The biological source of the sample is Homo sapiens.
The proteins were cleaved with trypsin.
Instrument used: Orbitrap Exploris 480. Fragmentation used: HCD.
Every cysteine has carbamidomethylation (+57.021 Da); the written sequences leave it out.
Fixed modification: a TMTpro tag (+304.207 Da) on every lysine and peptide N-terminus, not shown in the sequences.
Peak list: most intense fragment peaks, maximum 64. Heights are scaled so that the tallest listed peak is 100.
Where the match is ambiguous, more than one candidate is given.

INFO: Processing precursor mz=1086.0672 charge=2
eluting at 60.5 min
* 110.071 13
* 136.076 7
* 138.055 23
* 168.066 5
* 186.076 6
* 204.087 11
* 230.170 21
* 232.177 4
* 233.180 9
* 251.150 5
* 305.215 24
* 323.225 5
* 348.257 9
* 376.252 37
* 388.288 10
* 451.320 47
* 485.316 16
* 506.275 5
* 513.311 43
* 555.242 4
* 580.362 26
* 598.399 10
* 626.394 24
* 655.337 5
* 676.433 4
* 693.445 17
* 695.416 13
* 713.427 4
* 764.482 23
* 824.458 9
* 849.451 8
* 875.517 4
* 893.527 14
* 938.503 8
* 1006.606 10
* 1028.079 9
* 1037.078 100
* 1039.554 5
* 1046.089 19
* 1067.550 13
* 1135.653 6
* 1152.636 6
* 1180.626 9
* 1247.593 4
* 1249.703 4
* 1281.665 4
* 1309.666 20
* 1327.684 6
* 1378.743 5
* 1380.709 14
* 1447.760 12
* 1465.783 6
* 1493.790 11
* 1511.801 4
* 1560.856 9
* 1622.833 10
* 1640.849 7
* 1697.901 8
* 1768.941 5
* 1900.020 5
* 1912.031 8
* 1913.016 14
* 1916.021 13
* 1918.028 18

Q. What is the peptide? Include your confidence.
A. AHLS(+79.97)ENELEALEK [very strong, 99%]

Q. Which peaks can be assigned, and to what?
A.
* 451.320 = y1+
* 580.362 = y2+
* 693.445 = y3+
* 764.482 = y4+
* 893.527 = y5+
* 1006.606 = y6+
* 1135.653 = y7+
* 1249.703 = y8+
* 1378.743 = y9+
* 376.252 = b1+
* 513.311 = b2+
* 626.394 = b3+
* 875.517 = y5-H2O+
* 1447.760 = y10-H3PO4+
* 1560.856 = y11-H3PO4+
* 1697.901 = y12-H3PO4+
* 849.451 = y12-H3PO4++
* 695.416 = b4-H3PO4+
* 824.458 = b5-H3PO4+
* 938.503 = b6-H3PO4+
* 1067.550 = b7-H3PO4+
* 1180.626 = b8-H3PO4+
* 1309.666 = b9-H3PO4+
* 655.337 = b9-H3PO4++
* 1380.709 = b10-H3PO4+
* 1493.790 = b11-H3PO4+
* 1622.833 = b12-H3PO4+
* 348.257 = a1+
* 485.316 = a2+
* 598.399 = a3+
* 1037.078 = p-H3PO4++
* 251.150 = internal HL
* 110.071 = immonium H
* 305.215 = intact tag

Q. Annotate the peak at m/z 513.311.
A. The peak at m/z 513.311 comes from b2+, that is, the first 2 residues (AH), charge 1+.

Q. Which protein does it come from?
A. RNA-binding protein 10 (RBM10, P98175), residues 794 to 806.

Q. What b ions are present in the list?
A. b1, b2 and b3.

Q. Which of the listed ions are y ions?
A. y1, y2, y3, y4, y5, y6, y7, y8 and y9.